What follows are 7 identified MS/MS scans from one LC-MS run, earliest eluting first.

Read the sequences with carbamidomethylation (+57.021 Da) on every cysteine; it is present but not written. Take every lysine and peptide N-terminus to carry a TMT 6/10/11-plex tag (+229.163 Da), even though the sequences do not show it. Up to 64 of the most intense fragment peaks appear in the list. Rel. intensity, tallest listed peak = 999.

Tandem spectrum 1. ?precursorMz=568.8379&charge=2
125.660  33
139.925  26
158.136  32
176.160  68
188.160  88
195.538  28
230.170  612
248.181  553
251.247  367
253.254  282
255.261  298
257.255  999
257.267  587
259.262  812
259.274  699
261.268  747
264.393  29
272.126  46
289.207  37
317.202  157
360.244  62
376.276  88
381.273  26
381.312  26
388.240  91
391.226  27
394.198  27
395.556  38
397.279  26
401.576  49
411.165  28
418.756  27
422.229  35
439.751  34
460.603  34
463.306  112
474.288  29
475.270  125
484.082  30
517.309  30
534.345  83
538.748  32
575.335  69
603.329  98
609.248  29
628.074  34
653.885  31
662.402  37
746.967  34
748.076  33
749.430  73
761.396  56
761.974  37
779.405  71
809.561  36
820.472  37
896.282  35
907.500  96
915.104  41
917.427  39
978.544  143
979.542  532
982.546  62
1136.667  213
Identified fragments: {"intact tag": 230.170, "prec": 1136.667, "b1": 317.202, "b3": 475.270, "y2": 463.306, "b4": 603.329, "b2": 388.240, "y1": 376.276, "y3": 534.345, "y5": 749.430, "a4": 575.335, "a2": 360.244, "b6": 761.396, "y6": 820.472, "a1": 289.207, "y4": 662.402}
Candidate: SASQASK
Est. probability: 90%
Competing matches: none in contention

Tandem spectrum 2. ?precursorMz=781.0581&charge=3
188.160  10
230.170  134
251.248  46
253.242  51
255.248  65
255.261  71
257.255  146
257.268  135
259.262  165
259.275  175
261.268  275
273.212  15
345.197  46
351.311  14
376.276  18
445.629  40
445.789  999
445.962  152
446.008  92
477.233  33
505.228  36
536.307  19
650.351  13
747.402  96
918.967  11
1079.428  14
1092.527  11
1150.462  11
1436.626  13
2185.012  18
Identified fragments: {"intact tag": 230.170, "y4": 747.402, "b1": 345.197, "b2": 505.228, "a2": 477.233, "y2": 536.307, "y1": 376.276, "b7": 1079.428, "y3": 650.351, "y12++": 918.967, "b8": 1150.462}
Candidate: DCPCETSASKPNCK
Est. probability: 90%
Competing matches: none in contention

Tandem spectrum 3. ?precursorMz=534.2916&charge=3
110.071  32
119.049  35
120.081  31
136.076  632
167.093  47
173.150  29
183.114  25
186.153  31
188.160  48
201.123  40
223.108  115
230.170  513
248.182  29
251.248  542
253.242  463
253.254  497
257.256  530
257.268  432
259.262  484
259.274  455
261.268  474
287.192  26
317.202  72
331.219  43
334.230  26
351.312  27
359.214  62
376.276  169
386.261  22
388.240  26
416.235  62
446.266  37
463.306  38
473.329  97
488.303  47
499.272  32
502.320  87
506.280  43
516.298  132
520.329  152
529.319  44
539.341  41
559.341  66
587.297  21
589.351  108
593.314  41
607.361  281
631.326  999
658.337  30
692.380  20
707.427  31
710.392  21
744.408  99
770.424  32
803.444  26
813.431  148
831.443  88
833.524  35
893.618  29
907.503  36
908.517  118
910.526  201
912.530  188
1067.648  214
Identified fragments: {"b4": 631.326, "Y immonium": 136.076, "intact tag": 230.170, "y4": 607.361, "y1": 376.276, "y3": 520.329, "b6-H2O": 813.431, "b3": 516.298, "y4-H2O": 589.351, "b5": 744.408, "b6": 831.443, "y3-H2O": 502.320, "b1": 317.202, "a3": 488.303, "y2": 463.306, "y5": 770.424, "b3-NH3": 499.272, "a6": 803.444}
Candidate: SQADISYSGSK
Est. probability: 99%
Competing matches: none in contention

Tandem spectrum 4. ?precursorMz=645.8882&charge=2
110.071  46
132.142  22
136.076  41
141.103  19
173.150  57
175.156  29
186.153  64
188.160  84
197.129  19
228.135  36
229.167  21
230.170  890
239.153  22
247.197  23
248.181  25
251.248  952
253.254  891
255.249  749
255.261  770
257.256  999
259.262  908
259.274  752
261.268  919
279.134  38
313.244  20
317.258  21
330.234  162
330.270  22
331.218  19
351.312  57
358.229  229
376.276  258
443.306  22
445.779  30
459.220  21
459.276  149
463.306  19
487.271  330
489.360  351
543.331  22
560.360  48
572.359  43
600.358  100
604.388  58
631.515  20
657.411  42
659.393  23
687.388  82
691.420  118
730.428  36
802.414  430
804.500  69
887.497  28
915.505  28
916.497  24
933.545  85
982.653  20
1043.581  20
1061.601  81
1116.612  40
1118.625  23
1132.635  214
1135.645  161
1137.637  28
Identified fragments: {"intact tag": 230.170, "b5": 802.414, "y2": 489.360, "b2": 487.271, "y1": 376.276, "b1": 358.229, "a1": 330.234, "a2": 459.276, "y4": 691.420, "b3": 600.358, "y6": 933.545, "b4": 687.388, "y5": 804.500, "y3": 604.388, "a3": 572.359, "b6": 915.505, "a4": 659.393}
Candidate: QELSDLK
Est. probability: 98%
Competing matches: none in contention

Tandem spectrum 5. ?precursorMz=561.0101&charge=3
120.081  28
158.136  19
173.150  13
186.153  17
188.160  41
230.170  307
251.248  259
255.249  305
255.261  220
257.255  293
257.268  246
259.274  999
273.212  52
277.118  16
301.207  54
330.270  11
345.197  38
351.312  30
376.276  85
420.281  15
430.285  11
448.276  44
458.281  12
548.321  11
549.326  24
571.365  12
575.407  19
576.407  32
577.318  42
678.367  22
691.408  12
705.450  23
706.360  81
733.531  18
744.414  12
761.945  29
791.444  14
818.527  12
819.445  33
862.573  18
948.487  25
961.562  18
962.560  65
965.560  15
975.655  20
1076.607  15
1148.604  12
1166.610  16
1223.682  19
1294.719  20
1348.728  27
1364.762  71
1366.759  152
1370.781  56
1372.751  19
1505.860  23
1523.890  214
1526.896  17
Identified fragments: {"intact tag": 230.170, "y1": 376.276, "b4": 706.360, "b1": 301.207, "a1": 273.212, "b2": 448.276, "b3": 577.318, "b5": 819.445, "F immonium": 120.081, "a3": 549.326, "a4": 678.367, "y4": 975.655, "y3": 862.573, "a2": 420.281}
Candidate: AFEEIKEK
Est. probability: 85%
Competing matches: none in contention

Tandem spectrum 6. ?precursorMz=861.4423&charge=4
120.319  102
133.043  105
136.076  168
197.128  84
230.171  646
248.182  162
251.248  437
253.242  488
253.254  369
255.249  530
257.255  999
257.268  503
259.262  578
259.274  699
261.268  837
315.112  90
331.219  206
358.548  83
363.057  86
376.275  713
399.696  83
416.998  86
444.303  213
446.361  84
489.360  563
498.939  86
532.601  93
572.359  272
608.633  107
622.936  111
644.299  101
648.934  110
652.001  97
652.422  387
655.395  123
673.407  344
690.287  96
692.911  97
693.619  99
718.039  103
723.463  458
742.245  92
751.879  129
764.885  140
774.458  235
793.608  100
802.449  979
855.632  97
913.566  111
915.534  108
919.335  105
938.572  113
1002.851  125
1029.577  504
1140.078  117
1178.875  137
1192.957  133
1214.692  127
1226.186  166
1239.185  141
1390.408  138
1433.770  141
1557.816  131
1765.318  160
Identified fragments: {"b5": 802.449, "y1": 376.275, "intact tag": 230.171, "y2": 489.360, "b7": 1029.577, "y4": 723.463, "y3": 652.422, "b4": 673.407, "b3": 572.359, "a5": 774.458, "b2": 444.303, "b1": 331.219, "Y immonium": 136.076, "b4-H2O": 655.395, "b6": 915.534, "C(cam) immonium": 133.043, "internal-PGC": 315.112}
Candidate: TIQTELNPGCDDTKEDCAGGVAYIK
Est. probability: 90%
Competing matches: none in contention

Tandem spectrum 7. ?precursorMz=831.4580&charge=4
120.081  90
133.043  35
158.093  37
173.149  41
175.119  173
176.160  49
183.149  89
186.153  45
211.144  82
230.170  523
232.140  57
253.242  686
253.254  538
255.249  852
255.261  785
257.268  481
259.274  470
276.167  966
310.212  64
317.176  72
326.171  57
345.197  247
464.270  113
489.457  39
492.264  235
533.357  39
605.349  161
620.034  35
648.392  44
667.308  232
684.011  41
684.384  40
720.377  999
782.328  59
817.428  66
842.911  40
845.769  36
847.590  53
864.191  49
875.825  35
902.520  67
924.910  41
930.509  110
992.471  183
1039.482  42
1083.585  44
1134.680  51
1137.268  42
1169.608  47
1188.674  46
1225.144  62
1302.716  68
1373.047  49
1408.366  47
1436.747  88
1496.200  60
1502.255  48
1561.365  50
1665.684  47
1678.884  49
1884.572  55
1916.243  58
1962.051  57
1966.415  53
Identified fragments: {"b4": 720.377, "y2": 276.167, "intact tag": 230.170, "b1": 345.197, "b2": 492.264, "y5": 667.308, "y8": 992.471, "y1": 175.119, "b3": 605.349, "a2": 464.270, "b6": 930.509, "F immonium": 120.081, "y10": 1436.747, "a6": 902.520, "b5": 817.428, "internal-PIV": 310.212, "y6": 782.328, "internal-IDP": 326.171, "y12": 1678.884, "y1-NH3": 158.093}
Candidate: DFIDPIVEKEELSKPLDEFDTR
Est. probability: 99%
Competing matches: none in contention

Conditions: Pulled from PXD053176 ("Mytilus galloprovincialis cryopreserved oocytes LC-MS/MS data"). The analysed material came from Mytilus galloprovincialis. Sample details: material: oocytes; multiplexed conditions: seawater control, DMSO 1.5 M, ethylene glycol 1.5 M, each cryoprotectant with flash freezing or monitored slow freezing; fraction: 4. Proteins were cut into peptides with trypsin. Spectrometer: LTQ Orbitrap Elite.